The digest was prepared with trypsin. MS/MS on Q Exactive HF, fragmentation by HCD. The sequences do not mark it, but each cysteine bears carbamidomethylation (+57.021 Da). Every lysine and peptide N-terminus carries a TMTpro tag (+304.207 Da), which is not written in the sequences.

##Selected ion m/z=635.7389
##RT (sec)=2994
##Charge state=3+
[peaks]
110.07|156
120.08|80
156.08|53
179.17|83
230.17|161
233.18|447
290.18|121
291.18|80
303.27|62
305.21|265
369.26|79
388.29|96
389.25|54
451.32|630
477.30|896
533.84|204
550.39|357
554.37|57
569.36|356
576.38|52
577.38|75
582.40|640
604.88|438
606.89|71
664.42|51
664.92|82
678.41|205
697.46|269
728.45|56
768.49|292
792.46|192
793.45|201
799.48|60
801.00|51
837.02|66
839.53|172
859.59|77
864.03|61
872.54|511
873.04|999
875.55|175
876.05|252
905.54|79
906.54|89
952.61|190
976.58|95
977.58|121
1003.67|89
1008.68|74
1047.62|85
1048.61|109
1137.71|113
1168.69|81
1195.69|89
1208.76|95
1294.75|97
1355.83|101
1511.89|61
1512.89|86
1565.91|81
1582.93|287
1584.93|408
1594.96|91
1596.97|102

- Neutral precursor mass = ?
  That works out to 1904.195 Da: (m/z − 1.00728) × 3.

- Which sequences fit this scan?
  - KTDIAAFVK [99%]

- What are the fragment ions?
  b(3)^2 477.30 | y(1) 451.32 | b(6)^2 604.88 | y(2) 550.39 | b(5)^2 569.36 | y(4) 768.49 | y(3) 697.46 | cleaved tag 305.21 | b(7)^2 678.41 | b(4)^2 533.84 | y(6) 952.61 | y(5) 839.53 | b(5) 1137.71 | b(7) 1355.83 | b(6) 1208.76 | y(8) 1168.69 | F immonium 120.08 | b(1)^2 369.26

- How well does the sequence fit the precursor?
  The calculated m/z is 635.7378, so the error is +1.7 ppm.

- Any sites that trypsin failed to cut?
  The count is 1, after K1.